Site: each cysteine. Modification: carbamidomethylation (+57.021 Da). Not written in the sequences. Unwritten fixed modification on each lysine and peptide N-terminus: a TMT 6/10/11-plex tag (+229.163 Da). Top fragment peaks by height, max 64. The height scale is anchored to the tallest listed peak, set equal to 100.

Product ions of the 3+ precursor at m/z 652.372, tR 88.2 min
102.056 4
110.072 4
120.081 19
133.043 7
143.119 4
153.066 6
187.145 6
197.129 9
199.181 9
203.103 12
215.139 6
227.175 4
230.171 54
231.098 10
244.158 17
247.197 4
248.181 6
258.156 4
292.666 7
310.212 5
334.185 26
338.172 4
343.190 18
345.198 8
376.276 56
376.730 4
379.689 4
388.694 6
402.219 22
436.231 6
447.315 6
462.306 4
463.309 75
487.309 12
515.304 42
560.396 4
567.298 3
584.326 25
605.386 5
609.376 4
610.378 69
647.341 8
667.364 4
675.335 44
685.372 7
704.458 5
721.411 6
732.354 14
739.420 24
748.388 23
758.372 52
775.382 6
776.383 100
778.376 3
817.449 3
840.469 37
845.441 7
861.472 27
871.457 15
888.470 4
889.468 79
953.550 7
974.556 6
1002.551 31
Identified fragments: 376.276 [y1 +K], 463.309 [y2 +S], 610.378 [y3 +F], 739.420 [y4 +E], 840.469 [y5 +T], 953.550 [y6 +I], 345.198 [b1 +D], 402.219 [b2 +G], 515.304 [b3 +I], 675.335 [b4 +C], 776.383 [b5 +T], 889.468 [b6 +L], 1002.551 [b7 +L], 721.411 [y4-H2O], 758.372 [b5-H2O], 871.457 [b6-H2O], 487.309 [a3], 647.341 [a4], 748.388 [a5], 861.472 [a6], 974.556 [a7], 187.145 [internal TL-CO], 197.129 [internal TL-H2O], 199.181 [internal LL-CO], 203.103 [internal TE-CO], 215.139 [internal TL], 227.175 [internal LL], 231.098 [internal TE], 102.056 [imm E], 120.081 [imm F], 133.043 [imm C(cam)], 230.171 [whole tag]
Hits:
#1 DGICTLLITEFSK (0.99)
Mods: only the fixed ones
Formula: C82[13C]8H149N17[15N]2O26S
Matched intensity: 80%
Protein match: Myomesin-1 (Myom1, Q62234)
Residues: 1390-1402
Measured neutral mass: 1954.094 Da

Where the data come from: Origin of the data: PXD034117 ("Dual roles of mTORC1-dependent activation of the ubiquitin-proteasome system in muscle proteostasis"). Derived from Mus musculus. Experimental condition: material: skeletal muscle. Enzyme: trypsin. Tandem mass spectra were obtained on Q Exactive HF.